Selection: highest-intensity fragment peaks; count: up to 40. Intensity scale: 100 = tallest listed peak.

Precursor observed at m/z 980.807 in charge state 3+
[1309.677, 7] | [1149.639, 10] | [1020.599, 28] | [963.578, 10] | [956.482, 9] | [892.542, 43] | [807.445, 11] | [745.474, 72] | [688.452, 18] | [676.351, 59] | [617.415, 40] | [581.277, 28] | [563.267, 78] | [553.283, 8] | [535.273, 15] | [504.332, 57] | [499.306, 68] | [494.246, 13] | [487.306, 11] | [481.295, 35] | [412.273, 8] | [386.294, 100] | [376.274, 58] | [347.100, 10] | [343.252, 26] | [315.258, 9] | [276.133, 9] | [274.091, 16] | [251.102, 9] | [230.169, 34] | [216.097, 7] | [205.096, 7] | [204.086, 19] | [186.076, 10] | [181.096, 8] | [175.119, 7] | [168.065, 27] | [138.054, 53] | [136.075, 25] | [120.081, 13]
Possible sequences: {"[TMT6plex]-LC[Trioxidation]SLLDSEDYNTC[Carbamidomethyl]EGAFGALQK[TMT6plex]": 0.90}
Calculated mass: 2939.3934 Da
Intensity explained: 64%
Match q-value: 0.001
Precursor neutral mass: 2939.399 Da
Interpreted peaks: y1 376.274, y2 504.332, y3 617.415, y4 688.452, y5 745.474, y6 892.542, y7 963.578, y8 1020.599, y9 1149.639, y10 1309.677, b1 343.252, b2 494.246, b3 581.277, b5 807.445, y2-NH3 487.306, b3-H2O 563.267, b4-H2O 676.351, a1 315.258, a3 553.283, internal FG 205.096, internal NT 216.097, internal GAF 276.133, internal C[Carbamidomethyl]EG 347.100, imm(F) 120.081, imm(Y) 136.075, whole tag 230.169

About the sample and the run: Species: Homo sapiens. Sample conditions: material: cells; medium: IMDM with GlutaMAX and 10% fetal bovine serum; extract: pSer/pThr phosphopeptides (Ti4+-IMAC). Digestion was done with trypsin. Run on Q Exactive Plus, fragmented with HCD.